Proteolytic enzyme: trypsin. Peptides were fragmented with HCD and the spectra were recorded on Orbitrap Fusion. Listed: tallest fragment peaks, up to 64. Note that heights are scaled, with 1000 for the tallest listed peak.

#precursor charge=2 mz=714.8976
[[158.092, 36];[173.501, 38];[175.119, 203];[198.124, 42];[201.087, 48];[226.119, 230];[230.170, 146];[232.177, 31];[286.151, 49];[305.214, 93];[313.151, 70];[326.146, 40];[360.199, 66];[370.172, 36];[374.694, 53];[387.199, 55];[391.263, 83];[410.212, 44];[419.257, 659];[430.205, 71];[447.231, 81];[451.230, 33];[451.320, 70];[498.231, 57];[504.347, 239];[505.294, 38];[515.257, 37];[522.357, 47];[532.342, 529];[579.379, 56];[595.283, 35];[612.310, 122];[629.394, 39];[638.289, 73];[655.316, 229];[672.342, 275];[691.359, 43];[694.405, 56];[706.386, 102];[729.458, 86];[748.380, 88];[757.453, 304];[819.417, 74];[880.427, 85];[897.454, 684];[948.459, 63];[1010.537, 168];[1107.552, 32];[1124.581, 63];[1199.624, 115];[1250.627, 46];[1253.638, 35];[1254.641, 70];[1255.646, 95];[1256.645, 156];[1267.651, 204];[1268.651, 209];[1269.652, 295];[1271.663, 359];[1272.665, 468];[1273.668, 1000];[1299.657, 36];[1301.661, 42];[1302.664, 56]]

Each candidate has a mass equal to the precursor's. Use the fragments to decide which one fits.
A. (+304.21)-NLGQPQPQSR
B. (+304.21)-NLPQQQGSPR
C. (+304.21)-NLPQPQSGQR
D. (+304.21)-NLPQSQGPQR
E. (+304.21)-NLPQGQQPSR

C.

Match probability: 0.99
Peak identities: 158.09 = y(1)-NH3, 175.12 = y(1), 198.12 = int. PQ-CO, 226.12 = int. PQ, 286.15 = y(2)-NH3, 305.21 = intact tag, 313.15 = int. PQS, 360.20 = y(3), 370.17 = int. PQSG, 391.26 = a(1), 419.26 = b(1), 430.21 = y(4)-NH3, 447.23 = y(4), 451.23 = int. PQPQ, 498.23 = int. PQSGQ, 504.35 = a(2), 532.34 = b(2), 595.28 = int. PQPQSG, 629.39 = b(3), 655.32 = y(6)-NH3, 672.34 = y(6), 706.39 = precursor-NH3++, 729.46 = a(4), 757.45 = b(4), 880.43 = y(8)-NH3, 897.45 = y(8), 1010.54 = y(9)